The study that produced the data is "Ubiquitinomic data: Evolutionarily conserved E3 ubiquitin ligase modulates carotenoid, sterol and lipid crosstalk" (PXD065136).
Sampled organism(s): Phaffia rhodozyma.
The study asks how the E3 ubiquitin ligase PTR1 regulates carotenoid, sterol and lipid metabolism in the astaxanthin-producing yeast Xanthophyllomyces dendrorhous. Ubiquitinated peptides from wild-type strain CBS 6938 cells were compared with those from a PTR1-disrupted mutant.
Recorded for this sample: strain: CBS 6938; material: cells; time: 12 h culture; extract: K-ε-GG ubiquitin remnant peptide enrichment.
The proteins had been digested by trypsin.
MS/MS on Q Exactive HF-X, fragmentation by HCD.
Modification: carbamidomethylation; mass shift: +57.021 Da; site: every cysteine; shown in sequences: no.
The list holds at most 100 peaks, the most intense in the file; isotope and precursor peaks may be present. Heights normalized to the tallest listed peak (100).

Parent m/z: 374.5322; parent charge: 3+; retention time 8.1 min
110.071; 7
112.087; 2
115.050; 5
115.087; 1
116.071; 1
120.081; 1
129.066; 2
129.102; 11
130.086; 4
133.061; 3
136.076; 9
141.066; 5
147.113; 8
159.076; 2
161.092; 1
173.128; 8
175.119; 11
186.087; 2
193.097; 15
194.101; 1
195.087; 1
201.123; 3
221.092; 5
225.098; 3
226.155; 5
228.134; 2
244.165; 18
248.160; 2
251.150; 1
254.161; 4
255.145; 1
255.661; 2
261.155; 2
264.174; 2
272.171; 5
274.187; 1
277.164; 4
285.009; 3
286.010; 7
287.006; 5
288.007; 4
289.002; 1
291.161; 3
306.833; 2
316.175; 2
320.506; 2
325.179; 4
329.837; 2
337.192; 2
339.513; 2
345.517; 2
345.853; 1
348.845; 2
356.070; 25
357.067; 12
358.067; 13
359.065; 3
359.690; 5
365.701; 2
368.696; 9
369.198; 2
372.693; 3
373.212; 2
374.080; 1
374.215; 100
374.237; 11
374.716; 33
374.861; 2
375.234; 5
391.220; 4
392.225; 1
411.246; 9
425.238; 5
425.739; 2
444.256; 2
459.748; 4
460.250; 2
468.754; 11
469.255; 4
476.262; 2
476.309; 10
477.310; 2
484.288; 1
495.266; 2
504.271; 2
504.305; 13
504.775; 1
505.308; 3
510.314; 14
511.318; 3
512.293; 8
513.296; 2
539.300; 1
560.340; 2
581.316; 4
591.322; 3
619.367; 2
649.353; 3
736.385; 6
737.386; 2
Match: GGASLSHTHVR [near certain]
Modifications: none
Theoretical neutral mass: 1120.5738 Da
Precursor error: +0.9 ppm
Cleavages seen: 9 of 10
Protein: Aminomethyltransferase (A0A0F7SR62)
Neutral mass: 1120.575 Da
Termini: one end was not made by the enzyme
Interpreted peaks: 175.119 (y1); 274.187 (y2); 411.246 (y3); 512.293 (y4); 649.353 (y5); 325.179 (y5^2+); 736.385 (y6); 368.696 (y6^2+); 425.238 (y7^2+); 468.754 (y8^2+); 504.271 (y9^2+); 115.050 (b2); 186.087 (b3); 495.266 (y4-NH3); 316.175 (y5-H2O^2+); 359.690 (y6-H2O^2+); 459.748 (y8-H2O^2+); 110.071 (imm. H); 112.087 (imm. R-NH3); 369.198 (y6^2+ isotope); 425.739 (y7^2+ isotope); 460.250 (y8-H2O^2+ isotope); 469.255 (y8^2+ isotope); 504.775 (y9^2+ isotope); 513.296 (y4 isotope); 737.386 (y6 isotope)